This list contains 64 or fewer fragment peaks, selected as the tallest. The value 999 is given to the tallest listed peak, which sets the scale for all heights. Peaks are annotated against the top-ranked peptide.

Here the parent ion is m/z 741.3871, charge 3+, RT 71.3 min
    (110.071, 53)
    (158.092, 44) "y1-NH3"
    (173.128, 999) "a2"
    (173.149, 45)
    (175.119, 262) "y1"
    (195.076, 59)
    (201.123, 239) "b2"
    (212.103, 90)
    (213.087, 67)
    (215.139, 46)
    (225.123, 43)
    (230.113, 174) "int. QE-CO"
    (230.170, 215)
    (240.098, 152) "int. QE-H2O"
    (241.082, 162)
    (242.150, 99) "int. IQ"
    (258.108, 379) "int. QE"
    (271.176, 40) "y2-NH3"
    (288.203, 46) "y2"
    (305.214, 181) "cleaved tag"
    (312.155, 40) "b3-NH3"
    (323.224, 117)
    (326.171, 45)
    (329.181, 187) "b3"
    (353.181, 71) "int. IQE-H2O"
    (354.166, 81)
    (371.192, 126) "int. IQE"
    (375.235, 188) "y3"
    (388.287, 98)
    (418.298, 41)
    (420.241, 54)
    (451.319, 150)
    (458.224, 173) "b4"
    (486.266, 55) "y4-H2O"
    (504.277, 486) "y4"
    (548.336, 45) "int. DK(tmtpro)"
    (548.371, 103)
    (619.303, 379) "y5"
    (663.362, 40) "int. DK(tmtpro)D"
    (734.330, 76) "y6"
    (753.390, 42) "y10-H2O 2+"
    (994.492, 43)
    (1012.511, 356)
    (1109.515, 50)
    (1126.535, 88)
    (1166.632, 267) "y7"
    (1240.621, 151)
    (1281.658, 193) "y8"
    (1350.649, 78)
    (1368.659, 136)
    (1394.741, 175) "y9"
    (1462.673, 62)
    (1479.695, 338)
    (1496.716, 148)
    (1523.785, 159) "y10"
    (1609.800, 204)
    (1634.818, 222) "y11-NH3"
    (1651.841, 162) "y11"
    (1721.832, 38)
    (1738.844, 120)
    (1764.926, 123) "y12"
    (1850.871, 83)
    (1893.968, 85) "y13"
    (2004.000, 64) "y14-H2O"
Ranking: {"SIQEIQELDK(tmtpro)DDESLR": 0.99}
Mods: a TMTpro tag on K10
Share of listed intensity explained: 64%
Backbone bonds with an ion: 14 of 15
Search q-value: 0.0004
From protein: Rho GDP-dissociation inhibitor 1 (Arhgdia, Q99PT1)
Location: 34-49
Protein's organism: Mus musculus
Precursor neutral mass: 2221.139 Da
Residues whose order the peaks leave open: S1-I2

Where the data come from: In terms of species, the sample is from Mus musculus. Sample conditions: material: chondrocytes; extract: total protein (unenriched); fraction: 05. Proteolytic enzyme: trypsin. The experiment used Orbitrap Fusion Lumos as its mass spectrometer.